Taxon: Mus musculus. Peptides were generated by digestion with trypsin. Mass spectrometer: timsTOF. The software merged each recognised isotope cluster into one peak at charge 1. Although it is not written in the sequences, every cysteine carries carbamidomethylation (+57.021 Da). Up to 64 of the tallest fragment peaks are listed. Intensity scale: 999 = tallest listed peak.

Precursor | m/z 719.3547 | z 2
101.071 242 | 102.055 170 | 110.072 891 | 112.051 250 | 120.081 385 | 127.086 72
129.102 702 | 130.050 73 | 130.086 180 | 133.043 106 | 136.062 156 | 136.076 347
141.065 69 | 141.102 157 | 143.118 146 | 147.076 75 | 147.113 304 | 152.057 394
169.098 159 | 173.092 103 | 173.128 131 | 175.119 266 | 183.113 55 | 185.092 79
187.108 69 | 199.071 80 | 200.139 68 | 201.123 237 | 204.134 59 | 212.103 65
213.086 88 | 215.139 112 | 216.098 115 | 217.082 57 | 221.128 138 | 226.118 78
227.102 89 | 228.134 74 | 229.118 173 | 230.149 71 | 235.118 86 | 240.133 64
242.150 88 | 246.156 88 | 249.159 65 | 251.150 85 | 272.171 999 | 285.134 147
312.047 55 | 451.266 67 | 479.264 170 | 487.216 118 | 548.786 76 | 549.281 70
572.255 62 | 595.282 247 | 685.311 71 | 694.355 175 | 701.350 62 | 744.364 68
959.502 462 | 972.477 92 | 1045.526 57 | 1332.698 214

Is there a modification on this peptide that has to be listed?
None.

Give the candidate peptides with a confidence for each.
TNLHEVPYPDPR
Chance of being right: 0.90

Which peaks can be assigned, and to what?
102.055 (immonium E) | 110.072 (immonium H) | 136.076 (immonium Y) | 175.119 (y1+) | 199.071 (b2-NH3+) | 216.098 (b2+) | 272.171 (y2+) | 479.264 (internal-LHEV) | 595.282 (b5+) | 694.355 (b6+) | 744.364 (y6+) | 972.477 (y8+)

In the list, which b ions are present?
b2, b5 and b6.

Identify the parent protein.
Heat shock 70 kDa protein 4L (Hspa4l, P48722), residues 447 to 458.

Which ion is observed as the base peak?
m/z 272.171: y2+, the last 2 residues (PR), charge 1+.